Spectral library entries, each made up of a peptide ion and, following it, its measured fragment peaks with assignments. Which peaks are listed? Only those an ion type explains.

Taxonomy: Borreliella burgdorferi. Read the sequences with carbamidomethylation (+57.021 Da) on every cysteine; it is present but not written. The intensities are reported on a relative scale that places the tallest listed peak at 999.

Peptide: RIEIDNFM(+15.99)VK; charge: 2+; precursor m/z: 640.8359
120.081 326 imm(F)
129.102 246 y1-H2O
130.086 138 y1-NH3
147.113 291 y1
246.181 130 y2
393.216 48 y3
399.237 49 b3
512.319 51 b4
590.330 63 y5-CH4SO
608.838 114 prec-CH4SO++
609.340 999 b5-H2O
627.346 195 b5
741.390 269 b6
860.462 160 a7
888.459 178 b7
971.495 104 b8-CH4SO
Confidence: 0.99